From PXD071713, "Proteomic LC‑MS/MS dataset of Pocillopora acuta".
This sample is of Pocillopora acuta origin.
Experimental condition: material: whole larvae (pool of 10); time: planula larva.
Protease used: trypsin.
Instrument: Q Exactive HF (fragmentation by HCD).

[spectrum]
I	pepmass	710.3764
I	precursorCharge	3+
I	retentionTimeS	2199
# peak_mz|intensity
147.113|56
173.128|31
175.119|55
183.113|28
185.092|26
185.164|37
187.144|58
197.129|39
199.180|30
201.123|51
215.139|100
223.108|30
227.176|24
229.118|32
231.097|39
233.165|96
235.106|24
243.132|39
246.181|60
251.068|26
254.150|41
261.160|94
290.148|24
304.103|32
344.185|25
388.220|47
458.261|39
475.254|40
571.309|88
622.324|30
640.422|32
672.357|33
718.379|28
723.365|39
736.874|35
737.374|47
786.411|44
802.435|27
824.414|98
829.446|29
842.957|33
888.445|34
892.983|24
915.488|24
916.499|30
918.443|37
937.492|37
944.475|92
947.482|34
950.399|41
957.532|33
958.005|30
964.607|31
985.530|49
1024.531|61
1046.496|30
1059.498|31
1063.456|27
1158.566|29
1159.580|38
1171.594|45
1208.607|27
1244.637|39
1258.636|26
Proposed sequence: LTTELVEVMQGVEKNPDVK (confidence 99%)
Molecular formula: C92H157N23O32S
Calculated monoisotopic mass: 2128.1086 Da
Error: -0.6 ppm
Share of listed intensity explained: 27%
Bonds covered: 10 of 18
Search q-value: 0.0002
Order not shown by the fragments: L1-T2, T3-E4, L5-V6, M9-Q10, G11-V12, E13-N15, P16-D17
Identified fragments: 147.11 = y1, 187.14 = a2, 197.13 = b2-H2O, 215.14 = b2, 246.18 = y2, 344.19 = y3-NH3, 458.26 = y4, 672.36 = y12++, 736.87 = y13++, 737.37 = y13++ M+1, 786.41 = b7, 829.45 = y7, 842.96 = y15++, 958.01 = y17++, 985.53 = y9, 1244.64 = y11